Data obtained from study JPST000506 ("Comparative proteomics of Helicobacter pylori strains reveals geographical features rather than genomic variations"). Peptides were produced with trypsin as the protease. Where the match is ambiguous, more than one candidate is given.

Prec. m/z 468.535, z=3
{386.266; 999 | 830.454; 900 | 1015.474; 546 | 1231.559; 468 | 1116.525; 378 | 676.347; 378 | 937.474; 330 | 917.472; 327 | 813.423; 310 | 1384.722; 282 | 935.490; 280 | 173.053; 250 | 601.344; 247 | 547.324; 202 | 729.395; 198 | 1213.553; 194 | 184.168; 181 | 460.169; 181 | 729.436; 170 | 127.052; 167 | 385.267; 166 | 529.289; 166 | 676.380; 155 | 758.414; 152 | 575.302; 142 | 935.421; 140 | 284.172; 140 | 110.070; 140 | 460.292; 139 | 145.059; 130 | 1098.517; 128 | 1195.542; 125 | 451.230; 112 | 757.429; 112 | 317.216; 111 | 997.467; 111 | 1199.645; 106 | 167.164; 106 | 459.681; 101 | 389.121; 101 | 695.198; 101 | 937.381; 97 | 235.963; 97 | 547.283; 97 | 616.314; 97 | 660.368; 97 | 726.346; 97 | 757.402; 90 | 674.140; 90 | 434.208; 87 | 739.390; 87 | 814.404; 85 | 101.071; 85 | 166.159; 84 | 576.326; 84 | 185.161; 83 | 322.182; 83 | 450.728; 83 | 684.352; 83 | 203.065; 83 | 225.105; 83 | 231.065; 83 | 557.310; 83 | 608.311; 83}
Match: GDDTDSHTDTLAR
Confidence: secure
Lower-ranked matches: none found
Modified residues: none; Precursor neutral mass: 1402.583 Da; Residues whose order the peaks leave open: G1-D2, H7-D9, T10-R13
Peak assignments: 110.07 = imm(H); 145.06 = a2; 173.05 = b2; 450.73 = y8++; 460.29 = y4; 557.31 = y5-H2O; 813.42 = y7; 997.47 = y9-H2O; 1015.47 = y9; 1098.52 = y10-H2O; 1116.53 = y10; 1213.55 = y11-H2O; 1231.56 = y11